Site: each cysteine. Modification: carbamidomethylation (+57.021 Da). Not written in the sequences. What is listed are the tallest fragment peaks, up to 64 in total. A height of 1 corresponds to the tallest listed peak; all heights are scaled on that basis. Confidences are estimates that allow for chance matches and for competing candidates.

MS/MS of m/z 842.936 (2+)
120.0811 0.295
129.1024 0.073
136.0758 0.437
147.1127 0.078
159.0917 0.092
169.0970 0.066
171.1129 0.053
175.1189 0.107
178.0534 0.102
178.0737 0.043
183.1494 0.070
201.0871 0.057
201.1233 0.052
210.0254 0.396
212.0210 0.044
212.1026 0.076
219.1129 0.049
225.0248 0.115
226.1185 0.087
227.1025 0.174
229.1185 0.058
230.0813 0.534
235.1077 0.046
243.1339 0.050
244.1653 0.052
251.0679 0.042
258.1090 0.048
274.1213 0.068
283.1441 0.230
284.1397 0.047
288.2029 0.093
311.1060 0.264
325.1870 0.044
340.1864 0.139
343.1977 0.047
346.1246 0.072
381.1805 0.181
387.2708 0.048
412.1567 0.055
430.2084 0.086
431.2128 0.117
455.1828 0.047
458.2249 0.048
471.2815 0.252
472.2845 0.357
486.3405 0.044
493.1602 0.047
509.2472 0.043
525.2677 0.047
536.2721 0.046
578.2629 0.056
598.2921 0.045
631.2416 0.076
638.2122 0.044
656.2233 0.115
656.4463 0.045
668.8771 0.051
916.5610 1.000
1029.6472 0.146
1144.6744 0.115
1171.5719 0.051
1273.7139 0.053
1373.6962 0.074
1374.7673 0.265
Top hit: YM[+15.9949]TEDIPYGLVVIR - secure
Modified residues: oxidation on M2
Calculated mass: 1683.8542 Da
Protein match: Opine dehydrogenase domain-containing protein (PLOB_00047653, A0ABN8PTI7)
Order not shown by the fragments: Y1-M2, P7-Y8, G9-L10
Fragment matches: 916.5610 -> y8 | 136.0758 -> immonium Y | 1374.7673 -> y12 | 311.1060 -> b2 | 1029.6472 -> y9 | 656.2233 -> b5 | 1144.6744 -> y10 | 175.1189 -> y1 | 288.2029 -> y2 | 346.1246 -> TED internal | 412.1567 -> b3 | 1273.7139 -> y11 | 387.2708 -> y3 | 493.1602 -> M[+15.9949]TED internal | 656.4463 -> y6 | 486.3405 -> y4 | 638.2122 -> b5-H2O

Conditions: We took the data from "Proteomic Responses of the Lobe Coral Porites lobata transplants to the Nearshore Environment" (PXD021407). The biological source of the sample is Porites lobata. Reciprocal transplant experiment with lobe coral colonies from a polluted nearshore site and a less polluted offshore site, testing whether the populations are locally adapted. Fragments of three colonies per population were back- or cross-transplanted for 30 days (4 origin-by-site treatments) and the coral host proteome was compared. Conditions of this sample: material: coral fragment; extract: host S9 post-mitochondrial protein fraction, tryptic digest. The digest was prepared with trypsin. Instrument: Q Exactive (fragmentation by HCD).